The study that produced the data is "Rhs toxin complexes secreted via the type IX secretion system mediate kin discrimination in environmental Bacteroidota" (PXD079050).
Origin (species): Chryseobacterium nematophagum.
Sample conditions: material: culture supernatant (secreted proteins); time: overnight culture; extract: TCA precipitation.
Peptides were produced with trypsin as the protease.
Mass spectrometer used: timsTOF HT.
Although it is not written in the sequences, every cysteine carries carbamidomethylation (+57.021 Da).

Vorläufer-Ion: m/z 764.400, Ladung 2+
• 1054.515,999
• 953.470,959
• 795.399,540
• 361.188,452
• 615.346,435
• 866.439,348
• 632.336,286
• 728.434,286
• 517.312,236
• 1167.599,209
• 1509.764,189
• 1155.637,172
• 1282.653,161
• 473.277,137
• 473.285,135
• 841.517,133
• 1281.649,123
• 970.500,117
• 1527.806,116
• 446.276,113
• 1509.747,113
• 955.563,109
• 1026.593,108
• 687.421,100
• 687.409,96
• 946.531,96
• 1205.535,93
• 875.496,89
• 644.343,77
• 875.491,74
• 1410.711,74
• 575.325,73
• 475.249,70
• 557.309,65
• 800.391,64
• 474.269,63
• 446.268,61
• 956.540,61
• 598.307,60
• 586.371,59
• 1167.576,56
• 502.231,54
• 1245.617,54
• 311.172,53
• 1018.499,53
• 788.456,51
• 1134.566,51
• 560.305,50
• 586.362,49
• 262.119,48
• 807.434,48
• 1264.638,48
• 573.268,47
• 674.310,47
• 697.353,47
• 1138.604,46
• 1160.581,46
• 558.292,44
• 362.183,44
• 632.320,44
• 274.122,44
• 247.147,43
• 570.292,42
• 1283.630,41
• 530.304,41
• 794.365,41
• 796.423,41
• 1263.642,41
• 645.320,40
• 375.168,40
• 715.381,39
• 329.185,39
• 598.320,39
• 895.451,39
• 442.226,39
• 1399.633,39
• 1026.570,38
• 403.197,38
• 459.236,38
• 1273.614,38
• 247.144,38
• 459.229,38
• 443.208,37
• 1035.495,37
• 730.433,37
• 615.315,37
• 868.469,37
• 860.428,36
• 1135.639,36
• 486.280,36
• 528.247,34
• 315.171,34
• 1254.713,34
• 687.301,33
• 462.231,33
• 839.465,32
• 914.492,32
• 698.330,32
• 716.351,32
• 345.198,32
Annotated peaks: y4 446.28, y5 517.31, y6 632.34, y7 795.40, y8 866.44, y9 953.47, y10 1054.52, y11 1167.60, y12 1281.65, b2 247.14, b3 361.19, b4 474.27, b5 575.33, y6-NH3 615.32, y12-H2O 1263.64, y12-NH3 1264.64, y12-H2O²⁺ 632.32, y13-H2O 1410.71, b5-H2O 557.31, b5-NH3 558.29, b6-H2O 644.34, b6-NH3 645.32, b7-H2O 715.38, b7-NH3 716.35, int(FN) 262.12, int(NLT-H2O) 311.17, int(NLT) 329.19, y12 iso1 1282.65
Proposed sequence: VFNLTSAYDAAISR
Confidence in the match: confident, 99%
Calculated mass: 1526.7729 Da | Explained intensity: 52% | Backbone bonds with an ion: 9 of 13 | Source protein: Bifunctional purine biosynthesis protein PurH (purH, A0A3M7LAK7) | Residues: 175-188 | Neutral mass: 1526.785 Da | Stretches of unproven order: V1-F2, A11-R14